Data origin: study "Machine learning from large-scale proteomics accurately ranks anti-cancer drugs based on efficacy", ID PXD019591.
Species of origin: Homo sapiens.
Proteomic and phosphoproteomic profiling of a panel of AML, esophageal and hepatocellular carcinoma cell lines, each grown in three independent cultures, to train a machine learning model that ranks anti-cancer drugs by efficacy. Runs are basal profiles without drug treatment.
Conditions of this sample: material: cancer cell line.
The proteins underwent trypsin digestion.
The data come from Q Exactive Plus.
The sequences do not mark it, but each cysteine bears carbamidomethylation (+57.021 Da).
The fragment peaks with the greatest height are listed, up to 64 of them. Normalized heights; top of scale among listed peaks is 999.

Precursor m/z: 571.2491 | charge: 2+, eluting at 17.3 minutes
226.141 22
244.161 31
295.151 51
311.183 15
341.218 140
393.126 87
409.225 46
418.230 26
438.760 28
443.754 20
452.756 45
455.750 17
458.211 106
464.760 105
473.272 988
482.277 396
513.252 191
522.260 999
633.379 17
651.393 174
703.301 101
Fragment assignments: 244.161: y2 | 341.218: y3 | 651.393: y6 | 438.760: y8-H3PO4^2 | 393.126: b3-H3PO4 | 703.301: b6-H3PO4 | 522.260: precursor-H3PO4^2 | 311.183: int(PGR)
Candidates, best first:
  S(ph)RS(ph)PGRPPK	0.99
Elemental formula: C41H74N16O18P2
Theoretical neutral mass: 1140.4842 Da
Precursor error: -0.5 ppm
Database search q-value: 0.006
Protein match: Delta(14)-sterol reductase LBR (LBR, Q14739)
Position in protein: 84-92
Species: Homo sapiens
Residues the ladder does not order: S1-S3, P4-R6, P8-K9